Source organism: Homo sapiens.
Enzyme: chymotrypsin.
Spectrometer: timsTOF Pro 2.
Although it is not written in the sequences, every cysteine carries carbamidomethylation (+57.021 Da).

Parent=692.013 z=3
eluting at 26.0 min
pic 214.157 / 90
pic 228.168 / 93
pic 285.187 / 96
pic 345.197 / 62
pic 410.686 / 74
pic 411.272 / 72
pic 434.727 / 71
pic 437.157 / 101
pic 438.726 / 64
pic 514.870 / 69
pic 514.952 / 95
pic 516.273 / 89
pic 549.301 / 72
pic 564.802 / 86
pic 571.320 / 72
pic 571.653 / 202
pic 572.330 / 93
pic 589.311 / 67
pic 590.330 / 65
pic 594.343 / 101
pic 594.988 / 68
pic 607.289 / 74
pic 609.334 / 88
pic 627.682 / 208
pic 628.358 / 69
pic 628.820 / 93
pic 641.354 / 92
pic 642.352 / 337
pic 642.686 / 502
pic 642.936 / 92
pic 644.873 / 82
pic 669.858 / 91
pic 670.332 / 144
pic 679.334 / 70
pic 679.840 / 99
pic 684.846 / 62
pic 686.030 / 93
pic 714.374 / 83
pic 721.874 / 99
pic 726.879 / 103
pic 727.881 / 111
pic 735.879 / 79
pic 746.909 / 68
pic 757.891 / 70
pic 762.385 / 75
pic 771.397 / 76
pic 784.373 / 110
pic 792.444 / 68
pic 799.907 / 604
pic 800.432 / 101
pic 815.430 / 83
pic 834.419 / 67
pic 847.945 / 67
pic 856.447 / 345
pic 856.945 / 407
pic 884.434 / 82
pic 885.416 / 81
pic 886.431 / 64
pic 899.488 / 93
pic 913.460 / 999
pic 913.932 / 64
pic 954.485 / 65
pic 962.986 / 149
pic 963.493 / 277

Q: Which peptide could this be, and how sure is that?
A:
  NDAQRQATKDAGTIAGLNVM: 0.99

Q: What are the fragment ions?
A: 913.460 b18 2+, 799.907 b16 2+, 856.945 b17 2+ M+1, 856.447 b17 2+, 963.493 b19 2+ M+1, 962.986 b19 2+, 670.332 b13-H2O 2+, 784.373 b7, 726.879 b14-H2O 2+, 800.432 y8-H2O, 679.840 b13 2+ M+1, 628.820 b12 2+, 686.030 precursor-H2O 3+, 885.416 b8, 735.879 b14 2+, 771.397 b15 2+, 762.385 b15-H2O 2+, 679.334 b13 2+, 847.945 b17-NH3 2+, 954.485 b19-NH3 2+, 886.431 b8 M+1

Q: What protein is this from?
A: Endoplasmic reticulum chaperone BiP (HSPA5, P11021), residues 177 to 196.

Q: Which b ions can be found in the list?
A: b7, b8, b12, b13, b14, b15, b16, b17, b18 and b19.

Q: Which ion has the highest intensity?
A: What appears at m/z 913.460 is b18 2+, namely the first 18 residues (NDAQRQATKDAGTIAGLN), charge 2+.